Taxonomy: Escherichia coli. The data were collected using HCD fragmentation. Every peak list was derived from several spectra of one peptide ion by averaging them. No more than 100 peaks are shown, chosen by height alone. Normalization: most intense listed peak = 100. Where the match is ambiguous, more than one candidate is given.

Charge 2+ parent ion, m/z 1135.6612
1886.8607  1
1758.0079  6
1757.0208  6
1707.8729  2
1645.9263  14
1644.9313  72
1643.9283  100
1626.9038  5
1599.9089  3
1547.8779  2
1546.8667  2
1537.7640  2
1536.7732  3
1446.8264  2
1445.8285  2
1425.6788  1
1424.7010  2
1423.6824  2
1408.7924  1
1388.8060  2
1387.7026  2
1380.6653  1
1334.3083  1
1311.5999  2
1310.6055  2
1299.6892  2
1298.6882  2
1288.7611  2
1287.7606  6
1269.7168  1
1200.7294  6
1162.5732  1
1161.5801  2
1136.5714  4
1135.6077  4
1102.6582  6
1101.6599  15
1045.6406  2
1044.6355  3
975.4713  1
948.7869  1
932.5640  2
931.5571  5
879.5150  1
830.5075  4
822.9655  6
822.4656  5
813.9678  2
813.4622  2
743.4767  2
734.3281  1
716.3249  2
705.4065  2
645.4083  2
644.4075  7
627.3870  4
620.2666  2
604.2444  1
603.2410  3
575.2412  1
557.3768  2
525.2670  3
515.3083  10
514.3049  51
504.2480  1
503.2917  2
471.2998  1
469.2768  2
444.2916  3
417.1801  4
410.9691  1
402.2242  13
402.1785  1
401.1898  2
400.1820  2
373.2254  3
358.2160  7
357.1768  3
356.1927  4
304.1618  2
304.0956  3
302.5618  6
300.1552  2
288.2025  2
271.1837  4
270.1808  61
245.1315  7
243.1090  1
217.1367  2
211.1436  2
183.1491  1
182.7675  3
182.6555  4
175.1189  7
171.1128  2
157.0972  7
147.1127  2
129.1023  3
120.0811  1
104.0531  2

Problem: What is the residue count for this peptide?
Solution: Peptide length = 22 residues.

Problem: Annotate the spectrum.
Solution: [(175.1189, "y1 +R"), (288.2025, "y2 +I"), (444.2916, "y4 +GV"), (557.3768, "y5 +L"), (644.4075, "y6 +S"), (743.4767, "y7 +V"), (830.5075, "y8 +S"), (931.5571, "y9 +T"), (1044.6355, "y10 +L"), (1101.6599, "y11 +G"), (1200.7294, "y12 +V"), (1287.7606, "y13 +S"), (1388.8060, "y14 +T"), (1445.8285, "y15 +G"), (1546.8667, "y16 +T"), (1643.9283, "y17 +P"), (822.4656, "y17²⁺"), (1757.0208, "y18 +I"), (157.0972, "b1 +[Carbamyl]-I"), (270.1808, "b2 +I"), (514.3049, "b4 +ML"), (627.3870, "b5 +I"), (1626.9038, "b16"), (129.1023, "a1"), (373.2254, "a3"), (171.1128, "internal GL"), (183.1491, "internal IP-CO"), (211.1436, "internal IP"), (217.1367, "internal IM-CO"), (245.1315, "internal IM"), (357.1768, "internal PTGT"), (358.2160, "internal IML"), (471.2998, "internal IMLI"), (104.0531, "Imm-M"), (271.1837, "b2 isotope"), (515.3083, "b4 isotope"), (645.4083, "y6 isotope"), (822.9655, "y17²⁺ isotope"), (932.5640, "y9 isotope"), (1045.6406, "y10 isotope"), (1102.6582, "y11 isotope"), (1288.7611, "y13 isotope"), (1446.8264, "y15 isotope"), (1547.8779, "y16 isotope"), (1644.9313, "y17 isotope"), (1645.9263, "y17 2nd isotope"), (1758.0079, "y18 isotope")]

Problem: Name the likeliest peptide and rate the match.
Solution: [Carbamyl]-IIMLIPTGTSVGLTSVSLGVIR
Assignment confidence: very strong, 99%
Alternatives: none